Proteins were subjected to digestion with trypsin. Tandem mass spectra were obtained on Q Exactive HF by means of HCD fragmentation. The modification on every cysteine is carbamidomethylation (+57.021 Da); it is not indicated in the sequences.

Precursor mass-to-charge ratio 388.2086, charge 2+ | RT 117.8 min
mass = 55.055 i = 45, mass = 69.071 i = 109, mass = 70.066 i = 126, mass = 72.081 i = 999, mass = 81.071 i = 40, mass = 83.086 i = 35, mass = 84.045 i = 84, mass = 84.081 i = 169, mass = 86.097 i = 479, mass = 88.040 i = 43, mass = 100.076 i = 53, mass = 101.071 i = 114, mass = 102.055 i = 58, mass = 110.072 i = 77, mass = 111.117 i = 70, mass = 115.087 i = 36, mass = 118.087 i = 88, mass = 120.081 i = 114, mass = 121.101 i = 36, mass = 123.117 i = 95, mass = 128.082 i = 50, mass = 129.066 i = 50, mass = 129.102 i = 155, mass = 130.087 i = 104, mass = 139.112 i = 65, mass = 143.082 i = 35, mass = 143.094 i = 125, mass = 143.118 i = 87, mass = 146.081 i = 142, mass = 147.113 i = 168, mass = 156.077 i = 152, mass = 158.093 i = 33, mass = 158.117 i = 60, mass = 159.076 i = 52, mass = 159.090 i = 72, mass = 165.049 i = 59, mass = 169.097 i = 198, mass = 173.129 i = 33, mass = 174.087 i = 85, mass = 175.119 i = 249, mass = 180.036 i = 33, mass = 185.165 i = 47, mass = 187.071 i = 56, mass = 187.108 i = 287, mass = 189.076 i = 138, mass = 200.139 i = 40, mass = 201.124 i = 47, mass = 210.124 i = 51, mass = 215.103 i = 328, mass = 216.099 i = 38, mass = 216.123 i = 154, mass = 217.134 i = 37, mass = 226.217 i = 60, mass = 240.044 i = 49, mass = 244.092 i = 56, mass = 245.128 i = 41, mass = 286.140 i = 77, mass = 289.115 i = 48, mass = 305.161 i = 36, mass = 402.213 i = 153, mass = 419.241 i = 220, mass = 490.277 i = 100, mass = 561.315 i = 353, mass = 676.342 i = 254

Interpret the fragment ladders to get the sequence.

From precursor m/z 388.2086 and charge 2+, the neutral mass comes to 774.403 Da.

Beginning at water plus a proton (19.018), read the y ions from the C-terminus:
y1 175.119: +156.101 = R
y3 419.241: +244.122 = a gap (could be F + P, or L/I + M, in either order)
y4 490.277: +71.036 = A
y5 561.315: +71.038 = A
y6 676.342: +115.027 = D
Step from the last y ion to MH+: 99.07 = V

b series, read from the N-terminus, starting from a proton (1.007):
b2 215.103: +214.096 = a gap (could be D + V, in either order)
b3 286.140: +71.037 = A

Combined: VDAA[244.122]R. These steps give only the mass of each gap.

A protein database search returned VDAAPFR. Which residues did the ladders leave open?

The gap of 244.122 is PF, calculated 244.121.
Whole peptide: calculated 774.402 Da, measured 774.403.

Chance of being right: 99%
Peak assignments: imm V 72.081, y5 561.315, b2 215.103, a2 187.108, y6 676.342, y1 175.119, y3 419.241, int AP 169.097, y3-NH3 402.213, imm P 70.066, imm F 120.081, y4 490.277, b3 286.140, int DA 187.071, int DA-CO 159.076, imm D 88.040, int PF 245.128, int PF-CO 217.134, y2-NH3 305.161, int AA-CO 115.087, int AA 143.082, y1-NH3 158.093